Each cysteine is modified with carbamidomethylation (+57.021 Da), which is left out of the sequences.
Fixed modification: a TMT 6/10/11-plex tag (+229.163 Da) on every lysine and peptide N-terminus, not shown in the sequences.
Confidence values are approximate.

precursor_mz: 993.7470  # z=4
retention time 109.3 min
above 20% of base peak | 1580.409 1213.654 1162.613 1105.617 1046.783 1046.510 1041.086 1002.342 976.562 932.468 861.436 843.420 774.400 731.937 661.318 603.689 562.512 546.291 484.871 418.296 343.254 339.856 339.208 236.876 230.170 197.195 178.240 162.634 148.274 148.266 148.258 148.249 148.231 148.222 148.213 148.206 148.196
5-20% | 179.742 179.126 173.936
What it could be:
1. QGMDLSANQDEETDQETFQLEIDRDTKK (confidence 90%)
Modifications: only the fixed ones; Molecular formula: C158[13C]12H274N41[15N]3O62S; Theoretical neutral mass: 3970.9675 Da; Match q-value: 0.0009; Protein: Fascin (FSCN1, A0ABI7WIB7)
Peaks accounted for: intact tag (230.170) | b3+ (546.291) | b4+ (661.318) | y8++ (731.937) | b5+ (774.400) | b6-H2O+ (843.420) | b6+ (861.436) | b7+ (932.468) | y12++ (976.562) | y13++ (1041.086) | b8+ (1046.510)

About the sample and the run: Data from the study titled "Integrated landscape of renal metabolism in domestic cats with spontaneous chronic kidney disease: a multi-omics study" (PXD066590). The sample was taken from Felis catus. The sample: material: kidney medulla. Digestion protease: trypsin. The peptides were measured on Orbitrap Fusion Lumos.